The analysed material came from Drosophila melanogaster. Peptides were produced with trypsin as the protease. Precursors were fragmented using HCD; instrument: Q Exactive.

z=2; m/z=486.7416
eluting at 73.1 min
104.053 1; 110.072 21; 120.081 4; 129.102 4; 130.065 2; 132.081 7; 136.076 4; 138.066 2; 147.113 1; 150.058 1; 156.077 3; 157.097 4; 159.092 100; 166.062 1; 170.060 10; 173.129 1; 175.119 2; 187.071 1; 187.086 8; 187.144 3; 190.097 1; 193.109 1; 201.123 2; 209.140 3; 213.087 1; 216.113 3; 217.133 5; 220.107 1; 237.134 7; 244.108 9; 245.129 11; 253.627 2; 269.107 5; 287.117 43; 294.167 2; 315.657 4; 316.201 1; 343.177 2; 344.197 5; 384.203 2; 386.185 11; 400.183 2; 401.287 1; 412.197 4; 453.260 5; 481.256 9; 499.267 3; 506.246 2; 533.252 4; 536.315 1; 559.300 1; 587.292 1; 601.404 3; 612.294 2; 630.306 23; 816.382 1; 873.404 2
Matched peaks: 150.058 = y1 +M; 287.117 = y2 +H; 386.185 = y3 +V; 533.252 = y4 +F; 630.306 = y5 +P; 315.657 = y5++; 816.382 = y6 +W; 873.404 = y7 +G; 157.097 = b2 +VG; 343.177 = b3 +W; 587.292 = b5 +PF; 269.107 = y2-H2O; 129.102 = a2; 559.300 = a5; 209.140 = int VH-CO; 216.113 = int GW-CO; 217.133 = int PF-CO; 237.134 = int VH; 244.108 = int GW; 245.129 = int PF; 344.197 = int PFV; 384.203 = int FVH; 481.256 = int PFVH; 104.053 = imm. M; 110.072 = imm. H; 120.081 = imm. F; 159.092 = imm. W
Ranked matches:
1. VGWPFVHM: 0.99
PTMs: none | Chemical formula: C48H65N11O9S | Mass error: -0.1 ppm | Explained intensity: 78% | Bond coverage: 7 of 7 | Source protein: Purple acid phosphatase (Dmel\CG1637, X2JB52) | Protein positions: 328-335 | Protein's organism: Drosophila melanogaster | Peptide ends: one end was not made by the enzyme | Order not shown by the fragments: none